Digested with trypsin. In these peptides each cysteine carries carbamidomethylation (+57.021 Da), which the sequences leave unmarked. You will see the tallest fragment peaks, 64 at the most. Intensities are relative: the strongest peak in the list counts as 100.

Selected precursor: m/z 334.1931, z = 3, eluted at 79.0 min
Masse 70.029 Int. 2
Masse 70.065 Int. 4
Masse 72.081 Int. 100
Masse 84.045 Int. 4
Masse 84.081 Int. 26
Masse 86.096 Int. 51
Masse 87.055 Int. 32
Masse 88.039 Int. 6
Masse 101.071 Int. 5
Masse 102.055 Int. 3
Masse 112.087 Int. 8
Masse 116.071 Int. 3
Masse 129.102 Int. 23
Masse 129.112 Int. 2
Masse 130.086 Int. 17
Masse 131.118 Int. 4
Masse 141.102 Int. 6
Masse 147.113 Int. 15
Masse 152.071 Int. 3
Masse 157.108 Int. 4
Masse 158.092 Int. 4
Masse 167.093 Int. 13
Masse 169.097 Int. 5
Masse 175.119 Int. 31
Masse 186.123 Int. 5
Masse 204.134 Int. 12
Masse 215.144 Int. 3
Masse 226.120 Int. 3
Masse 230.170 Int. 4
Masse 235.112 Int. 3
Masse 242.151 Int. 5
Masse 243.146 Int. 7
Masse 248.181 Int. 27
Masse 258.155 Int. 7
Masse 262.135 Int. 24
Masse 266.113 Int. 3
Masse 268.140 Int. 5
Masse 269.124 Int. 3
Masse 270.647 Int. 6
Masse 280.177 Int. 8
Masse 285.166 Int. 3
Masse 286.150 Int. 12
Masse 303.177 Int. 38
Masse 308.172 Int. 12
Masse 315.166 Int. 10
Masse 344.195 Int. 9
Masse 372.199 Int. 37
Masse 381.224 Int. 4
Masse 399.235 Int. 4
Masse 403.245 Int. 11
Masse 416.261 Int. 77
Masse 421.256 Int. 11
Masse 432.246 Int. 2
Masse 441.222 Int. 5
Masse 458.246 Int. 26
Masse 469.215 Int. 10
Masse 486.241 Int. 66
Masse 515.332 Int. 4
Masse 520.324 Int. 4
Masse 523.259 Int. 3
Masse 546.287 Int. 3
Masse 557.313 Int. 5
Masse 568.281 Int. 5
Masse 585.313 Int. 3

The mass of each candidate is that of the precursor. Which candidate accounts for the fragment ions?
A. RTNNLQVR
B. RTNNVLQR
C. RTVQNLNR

Candidate B. Ion matches (b and y): 5 for A, 8 for B and 3 for C.

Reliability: very strong, 99%
Fragment ions: 72.081: immonium V; 416.261: y3; 486.241: b4; 86.096: immonium L/I; 303.177: y2; 372.199: b3; 87.055: immonium N; 175.119: y1; 458.246: a4; 286.150: y2-NH3; 469.215: b4-NH3; 112.087: immonium R-NH3; 258.155: b2; 242.151: int LQ; 568.281: b5-NH3; 557.313: a5; 101.071: immonium Q; 515.332: y4; 157.108: y1-H2O; 399.235: y3-NH3; 158.092: y1-NH3; 84.045: immonium Q-NH3; 285.166: y2-H2O; 585.313: b5; 235.112: b4-NH3²⁺; 129.112: a1